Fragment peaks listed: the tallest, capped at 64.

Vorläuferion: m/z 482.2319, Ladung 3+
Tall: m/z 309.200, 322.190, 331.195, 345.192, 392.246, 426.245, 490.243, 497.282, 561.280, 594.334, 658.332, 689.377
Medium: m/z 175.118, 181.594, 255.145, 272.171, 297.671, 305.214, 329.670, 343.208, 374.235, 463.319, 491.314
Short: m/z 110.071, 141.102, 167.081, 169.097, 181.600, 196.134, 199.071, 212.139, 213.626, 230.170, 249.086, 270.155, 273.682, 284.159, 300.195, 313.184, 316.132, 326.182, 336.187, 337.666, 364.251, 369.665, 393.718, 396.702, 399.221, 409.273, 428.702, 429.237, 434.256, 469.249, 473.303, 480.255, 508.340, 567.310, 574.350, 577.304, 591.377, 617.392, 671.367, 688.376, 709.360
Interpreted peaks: [(175.118, "y1 +R"), (272.171, "y2 +P"), (343.208, "y3 +A"), (490.243, "y4 +M(ox)"), (561.280, "y5 +A"), (658.332, "y6 +P"), (329.670, "y6++"), (392.246, "b1 +(tmtpro)-S"), (491.314, "b2 +V"), (255.145, "y2-NH3"), (326.182, "y3-NH3"), (426.245, "y4-CH4SO"), (497.282, "y5-CH4SO"), (594.334, "y6-CH4SO"), (297.671, "y6-CH4SO++"), (709.360, "y7-CH4SO"), (428.702, "y8-H3PO4++"), (473.303, "b2-H2O"), (574.350, "b3-H3PO4"), (689.377, "b4-H3PO4"), (364.251, "a1"), (463.319, "a2"), (141.102, "internal-PA-CO"), (169.097, "internal-PA"), (316.132, "internal-PAM(ox)"), (305.214, "cleaved tag")]
Proposed peptides:
#1 (tmtpro)-SVT(ph)DPAM(ox)APR (0.99)
Modified residues: a TMTpro tag on the N-terminus, phosphorylation on T3 and oxidation on M7
Molecular formula: C51[13C]7H99N14[15N]2O22PS
Calculated mass: 1443.6754 Da
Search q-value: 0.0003
Source protein: Nascent polypeptide-associated complex subunit alpha, muscle-specific form (Naca, P70670)
Protein positions: 588-597
Protein's organism: Mus musculus

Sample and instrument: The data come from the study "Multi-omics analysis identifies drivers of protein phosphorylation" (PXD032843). The sample comes from Mus musculus. Sample conditions: strain: Collaborative Cross strains (mixed in multiplex); material: heart; treatment: fasted 6 hours; extract: Fe-NTA phosphopeptide enrichment; multiplexed samples: male and female mice of 58 Collaborative Cross strains plus pooled reference. Proteins were subjected to digestion with trypsin. The experiment used HCD for fragmentation.